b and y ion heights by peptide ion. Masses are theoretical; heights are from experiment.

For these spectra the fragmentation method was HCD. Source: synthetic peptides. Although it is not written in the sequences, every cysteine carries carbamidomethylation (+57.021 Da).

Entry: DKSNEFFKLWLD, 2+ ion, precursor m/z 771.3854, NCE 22
244.129 : 14% "b(2)"
247.129 : 17% "y(2)"
331.161 : 4% "b(3)"
433.208 : 14% "y(3)"
445.204 : 3% "b(4)"
546.292 : 5% "y(4)"
555.285 : 2% "b(9)^2"
574.247 : 13% "b(5)"
648.325 : 49% "b(10)^2"
674.387 : 11% "y(5)"
704.867 : 100% "b(11)^2"
713.872 : 22% "y(11)^2"
721.315 : 11% "b(6)"
821.456 : 10% "y(6)"
868.384 : 18% "b(7)"
968.524 : 10% "y(7)"
996.479 : 9% "b(8)"
1097.567 : 4% "y(8)"
1109.563 : 13% "b(9)"
1211.609 : 4% "y(9)"
1295.642 : 9% "b(10)"
1298.642 : 12% "y(10)"

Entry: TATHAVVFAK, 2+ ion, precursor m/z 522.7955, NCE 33
147.113 : 55% "y(1)"
173.092 : 41% "b(2)"
218.150 : 38% "y(2)"
274.140 : 7% "b(3)"
340.690 : 1% "b(7)^2"
365.218 : 23% "y(3)"
386.229 : 88% "y(7)^2"
411.199 : 13% "b(4)"
414.224 : 1% "b(8)^2"
436.753 : 100% "y(8)^2"
464.287 : 17% "y(4)"
472.272 : 25% "y(9)^2"
482.236 : 27% "b(5)"
563.355 : 22% "y(5)"
581.304 : 30% "b(6)"
634.392 : 68% "y(6)"
680.373 : 37% "b(7)"
771.451 : 36% "y(7)"
827.441 : 25% "b(8)"
872.499 : 27% "y(8)"
898.478 : 10% "b(9)"
943.536 : 2% "y(9)"

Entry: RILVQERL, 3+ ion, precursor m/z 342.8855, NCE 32
132.102 : 24% "y(1)"
135.600 : 1% "b(2)^2"
192.142 : 2% "b(3)^2"
270.192 : 100% "b(2)"
288.203 : 30% "y(2)"
383.277 : 57% "b(3)"
417.246 : 46% "y(3)"
482.345 : 19% "b(4)"
545.304 : 54% "y(4)"
644.373 : 6% "y(5)"

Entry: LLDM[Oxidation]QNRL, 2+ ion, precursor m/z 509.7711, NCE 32
132.102 : 3% "y(1)"
227.175 : 17% "b(2)"
288.203 : 4% "y(2)"
339.174 : 3% "y(5)^2"
342.202 : 7% "b(3)"
396.687 : 5% "y(6)^2"
402.246 : 12% "y(3)"
444.224 : 3% "b(7)^2"
453.229 : 10% "y(7)^2"
530.305 : 19% "y(4)"
677.340 : 23% "y(5)"
792.367 : 100% "y(6)"
887.440 : 2% "b(7)"
905.451 : 23% "y(7)"